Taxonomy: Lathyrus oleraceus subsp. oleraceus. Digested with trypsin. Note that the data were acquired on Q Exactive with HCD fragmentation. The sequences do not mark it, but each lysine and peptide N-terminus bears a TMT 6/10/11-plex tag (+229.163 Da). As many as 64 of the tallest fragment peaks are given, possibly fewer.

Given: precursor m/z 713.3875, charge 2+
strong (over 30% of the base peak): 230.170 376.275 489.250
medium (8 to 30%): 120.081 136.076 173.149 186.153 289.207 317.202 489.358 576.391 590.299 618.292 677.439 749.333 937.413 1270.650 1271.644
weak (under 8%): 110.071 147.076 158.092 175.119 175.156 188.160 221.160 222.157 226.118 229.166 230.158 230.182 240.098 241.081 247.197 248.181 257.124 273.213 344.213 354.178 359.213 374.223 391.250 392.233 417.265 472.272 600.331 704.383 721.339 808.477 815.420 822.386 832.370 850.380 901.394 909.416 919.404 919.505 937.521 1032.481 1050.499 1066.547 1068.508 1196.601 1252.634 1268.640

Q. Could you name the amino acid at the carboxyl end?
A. It is lysine (K).

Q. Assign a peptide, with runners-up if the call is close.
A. SGDEMTSLK
Match probability: 0.99

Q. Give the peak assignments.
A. tag ion = 230.17; a1 = 289.21; b1 = 317.20; b2 = 374.22; y1 = 376.28; b3 = 489.25; y2 = 489.36; y3 = 576.39; a4 = 590.30; b4 = 618.29; y4 = 677.44; p-H2O++ = 704.38; a5 = 721.34; b5 = 749.33; y5 = 808.48; a6 = 822.39; b6-H2O = 832.37; b6 = 850.38; a7 = 909.42; b7-H2O = 919.40; y6-H2O = 919.51; b7 = 937.41; y6 = 937.52; b8-H2O = 1032.48; b8 = 1050.50